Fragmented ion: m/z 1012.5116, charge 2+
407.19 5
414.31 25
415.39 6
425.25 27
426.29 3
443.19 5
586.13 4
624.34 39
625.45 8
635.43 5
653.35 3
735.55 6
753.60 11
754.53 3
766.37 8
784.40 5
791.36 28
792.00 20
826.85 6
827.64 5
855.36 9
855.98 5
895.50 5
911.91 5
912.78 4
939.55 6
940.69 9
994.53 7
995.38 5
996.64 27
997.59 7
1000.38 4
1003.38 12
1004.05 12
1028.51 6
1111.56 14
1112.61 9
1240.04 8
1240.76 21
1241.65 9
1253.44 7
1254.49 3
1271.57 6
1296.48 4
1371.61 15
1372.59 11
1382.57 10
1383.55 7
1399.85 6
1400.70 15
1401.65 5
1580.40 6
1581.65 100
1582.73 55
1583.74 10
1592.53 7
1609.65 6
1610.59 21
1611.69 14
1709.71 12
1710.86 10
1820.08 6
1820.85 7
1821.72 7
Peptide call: GSGIGAPLMEDGWEPLPIGK (99%)
Modified residues: none | Bond coverage: 14 of 19 | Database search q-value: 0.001 | Source protein: 1-deoxy-D-xylulose-5-phosphate synthase (dxs, B1XKC5) | Location: 479-498 | Neutral mass: 2023.009 Da
Peak identities:
414.31  y(4)
415.39  y(4) 13C
425.25  b(6)-H2O
426.29  b(6)-H2O 13C
443.19  b(6)
624.34  y(6)
635.43  b(8)-H2O
653.35  b(8)
735.55  y(7)-H2O
753.60  y(7)
754.53  y(7) 13C
766.37  b(9)-H2O
784.40  b(9)
791.36  y(14)(2+)
826.85  y(15)(2+)
855.36  y(16)(2+)
895.50  b(10)-H2O
911.91  y(17)(2+)
939.55  y(8)
940.69  y(18)(2+)
996.64  y(9)
997.59  y(9) 13C
1000.38  a(11)
1003.38  prec-H2O(2+)
1028.51  b(11)
1111.56  y(10)
1112.61  y(10) 13C
1240.76  y(11)
1241.65  y(11) 13C
1253.44  b(13)-H2O
1254.49  b(13)-H2O 13C
1271.57  b(13)
1371.61  y(12)
1372.59  y(12) 13C
1382.57  b(14)-H2O
1383.55  b(14)-H2O 13C
1400.70  b(14)
1401.65  b(14) 13C
1581.65  y(14)
1582.73  y(14) 13C
1610.59  b(16)
1611.69  b(16) 13C
1709.71  y(16)
1710.86  y(16) 13C
1820.85  b(18)
1821.72  b(18) 13C

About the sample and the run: Species in the dataset: Synechococcus sp. and Picosynechococcus sp. PCC 7002. Recorded for this sample: strain: PCC 7002; material: cells; medium: A+ medium, 37 °C, continuous light; treatment: biotin-phenol 2.5 mM 30 min then H2O2 10 mM 1 min (APEX2 labelling); extract: streptavidin enrichment of biotinylated proteins, on-bead trypsin digest. Protease: trypsin. Recorded on Q Exactive HF-X. Fragment tolerance: 0.5 m/z.